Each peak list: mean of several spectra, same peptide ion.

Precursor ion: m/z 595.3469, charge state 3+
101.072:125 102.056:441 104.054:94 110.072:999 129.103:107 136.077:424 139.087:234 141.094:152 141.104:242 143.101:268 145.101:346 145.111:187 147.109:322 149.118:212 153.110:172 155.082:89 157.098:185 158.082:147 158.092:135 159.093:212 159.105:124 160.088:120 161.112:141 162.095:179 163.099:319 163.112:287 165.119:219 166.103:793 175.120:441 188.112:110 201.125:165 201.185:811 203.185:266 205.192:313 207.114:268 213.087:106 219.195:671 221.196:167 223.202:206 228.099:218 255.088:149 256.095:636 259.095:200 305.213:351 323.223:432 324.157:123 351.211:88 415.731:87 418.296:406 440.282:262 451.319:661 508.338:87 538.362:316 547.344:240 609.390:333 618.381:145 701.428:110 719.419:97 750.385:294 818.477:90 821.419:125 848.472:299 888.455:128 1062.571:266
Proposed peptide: (+304.21)-IEATEVDIASK(+304.21), probability 0.99
Chemical formula: C64[13C]14H134N18[15N]2O26
Monoisotopic mass: 1783.0189 Da
Cleavages seen: 9 of 10
Source protein: Uncharacterized protein YhiI (yhiI, P37626)
Position in protein: 43-53
Ion assignments: 102.056 is E immonium | 305.213 is cleaved tag | 418.296 is b(1)+ | 451.319 is y(1)+ | 538.362 is y(2)+ | 547.344 is b(2)+ | 609.390 is y(3)+ | 618.381 is b(3)+ | 701.428 is b(4)-H2O+ | 719.419 is b(4)+ | 848.472 is b(5)+ | 1062.571 is b(7)+

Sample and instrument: The sample under study is from Escherichia coli. The spectra were recorded with HCD fragmentation.